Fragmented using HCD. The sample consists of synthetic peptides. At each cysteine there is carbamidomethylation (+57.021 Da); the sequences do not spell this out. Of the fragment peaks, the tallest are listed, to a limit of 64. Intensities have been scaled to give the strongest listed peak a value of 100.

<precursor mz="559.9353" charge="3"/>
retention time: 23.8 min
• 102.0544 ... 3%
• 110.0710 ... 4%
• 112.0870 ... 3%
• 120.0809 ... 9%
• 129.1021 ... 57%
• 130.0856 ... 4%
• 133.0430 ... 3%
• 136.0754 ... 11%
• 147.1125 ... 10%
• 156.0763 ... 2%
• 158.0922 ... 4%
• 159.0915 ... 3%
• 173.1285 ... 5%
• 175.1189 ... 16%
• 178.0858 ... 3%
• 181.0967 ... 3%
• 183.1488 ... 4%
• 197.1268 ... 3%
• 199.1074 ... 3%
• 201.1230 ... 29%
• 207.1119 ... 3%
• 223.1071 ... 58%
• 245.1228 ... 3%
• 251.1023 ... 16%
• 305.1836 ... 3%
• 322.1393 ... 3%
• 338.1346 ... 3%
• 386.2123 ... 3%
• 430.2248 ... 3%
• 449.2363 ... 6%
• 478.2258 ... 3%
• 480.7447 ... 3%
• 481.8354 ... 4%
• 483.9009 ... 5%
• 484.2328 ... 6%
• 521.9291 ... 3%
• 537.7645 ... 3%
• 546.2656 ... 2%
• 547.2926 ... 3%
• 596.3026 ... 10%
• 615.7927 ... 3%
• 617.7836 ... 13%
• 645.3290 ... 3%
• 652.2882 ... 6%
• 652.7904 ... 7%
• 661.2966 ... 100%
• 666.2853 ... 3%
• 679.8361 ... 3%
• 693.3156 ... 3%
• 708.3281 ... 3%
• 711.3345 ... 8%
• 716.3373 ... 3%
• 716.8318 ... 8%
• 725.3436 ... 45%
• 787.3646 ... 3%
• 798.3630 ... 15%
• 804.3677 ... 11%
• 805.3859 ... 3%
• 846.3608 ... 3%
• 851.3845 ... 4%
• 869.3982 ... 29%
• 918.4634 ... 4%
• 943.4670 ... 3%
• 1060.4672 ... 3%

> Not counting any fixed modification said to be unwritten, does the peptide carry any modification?
The answer is no.

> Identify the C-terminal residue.
Arginine [R].

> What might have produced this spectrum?
  DLKSCNRPCVWSR, confident

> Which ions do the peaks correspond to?
112.0870: imm. R-NH3; 133.0430: imm. C(cam); 158.0922: y1-NH3; 159.0915: imm. W; 175.1189: y1; 201.1230: a2; 245.1228: y2-NH3; 430.2248: y3-H2O; 480.7447: y7²⁺; 483.9009: y11³⁺; 484.2328: y11³⁺ iso1; 537.7645: y8²⁺; 547.2926: y4; 615.7927: b10²⁺; 617.7836: y9²⁺; 652.2882: y10-H2O²⁺; 652.7904: y10-NH3²⁺; 661.2966: y10²⁺; 716.3373: y11-H2O²⁺; 716.8318: y11-NH3²⁺; 725.3436: y11²⁺; 787.3646: y6-NH3; 943.4670: y7-NH3